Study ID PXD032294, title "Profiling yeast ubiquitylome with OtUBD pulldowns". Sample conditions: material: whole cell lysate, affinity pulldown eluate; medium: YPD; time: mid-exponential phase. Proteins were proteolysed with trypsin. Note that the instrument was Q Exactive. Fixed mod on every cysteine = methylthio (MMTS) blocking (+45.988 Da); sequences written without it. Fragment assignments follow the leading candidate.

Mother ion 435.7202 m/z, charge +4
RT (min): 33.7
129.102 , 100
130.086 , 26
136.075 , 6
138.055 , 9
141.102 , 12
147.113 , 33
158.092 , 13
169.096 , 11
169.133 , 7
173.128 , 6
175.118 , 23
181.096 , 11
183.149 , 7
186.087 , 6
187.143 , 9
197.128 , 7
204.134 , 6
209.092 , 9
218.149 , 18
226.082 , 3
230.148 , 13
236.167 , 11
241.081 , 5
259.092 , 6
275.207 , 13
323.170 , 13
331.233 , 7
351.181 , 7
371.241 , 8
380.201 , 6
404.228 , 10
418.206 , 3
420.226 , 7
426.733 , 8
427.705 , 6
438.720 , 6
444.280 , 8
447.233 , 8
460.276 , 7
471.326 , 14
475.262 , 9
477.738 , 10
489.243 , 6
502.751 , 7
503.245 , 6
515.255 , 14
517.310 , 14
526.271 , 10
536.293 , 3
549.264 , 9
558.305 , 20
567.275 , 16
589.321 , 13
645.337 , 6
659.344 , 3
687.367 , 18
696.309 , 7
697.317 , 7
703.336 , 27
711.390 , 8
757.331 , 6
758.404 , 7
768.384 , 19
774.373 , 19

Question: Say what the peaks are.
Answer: 129.102 y_1-H2O, 147.113 y_1, 130.086 y_1-NH3, 218.149 y_2, 589.321 y_5, 447.233 b_7(2+), 331.233 y_3, 460.276 y_4, 502.751 b_8-H2O(2+), 696.309 b_11-H2O(2+), 503.245 b_8-NH3(2+), 438.720 b_7-NH3(2+), 536.293 b_4

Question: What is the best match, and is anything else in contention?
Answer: HRLEKDNEEEEIAK (almost certain, 99%)

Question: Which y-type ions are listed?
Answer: y1, y2, y3, y4 and y5.